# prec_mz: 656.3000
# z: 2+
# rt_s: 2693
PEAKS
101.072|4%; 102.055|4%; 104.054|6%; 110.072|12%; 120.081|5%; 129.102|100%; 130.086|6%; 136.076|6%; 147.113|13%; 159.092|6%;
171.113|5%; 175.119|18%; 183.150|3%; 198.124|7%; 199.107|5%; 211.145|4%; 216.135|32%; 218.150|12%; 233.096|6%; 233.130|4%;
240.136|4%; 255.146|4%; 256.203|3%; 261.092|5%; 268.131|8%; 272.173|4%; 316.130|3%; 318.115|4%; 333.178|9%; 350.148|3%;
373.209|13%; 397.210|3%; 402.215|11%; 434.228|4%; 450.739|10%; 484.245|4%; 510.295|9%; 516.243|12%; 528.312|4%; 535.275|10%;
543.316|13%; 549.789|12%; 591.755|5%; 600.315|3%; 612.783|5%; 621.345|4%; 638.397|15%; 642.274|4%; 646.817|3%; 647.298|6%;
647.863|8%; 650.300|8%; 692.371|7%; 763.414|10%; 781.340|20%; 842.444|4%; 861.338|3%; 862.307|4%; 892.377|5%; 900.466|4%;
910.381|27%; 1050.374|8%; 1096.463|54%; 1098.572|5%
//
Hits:
1) SKWEMDTSEAK, confident
Molecular formula: C55H86N14O21S
Calculated monoisotopic mass: 1310.5813 Da
Share of listed intensity explained: 55%
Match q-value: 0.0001
Species: Homo sapiens
Residues the ladder does not order: S8-E9
Peak labels: 129.102: y(1)-18; 1096.463: y(9); 216.135: b(2); 910.381: y(8); 781.340: y(7); 147.113: y(1); 218.150: y(2); 402.215: b(3); 535.275: y(5); 650.300: y(6); 198.124: b(2)-18; 647.298: parent-18^2; 130.086: y(1)-17; 159.092: immonium W; 104.054: immonium M; 612.783: y(10)^2; 892.377: y(8)-18; 199.107: b(2)-17; 434.228: y(4); 102.055: immonium E; 861.338: b(7)-17

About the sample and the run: Species sampled: Homo sapiens. Protein digestion was performed with trypsin. Fragmentation was carried out by HCD, with Q Exactive HF as the instrument.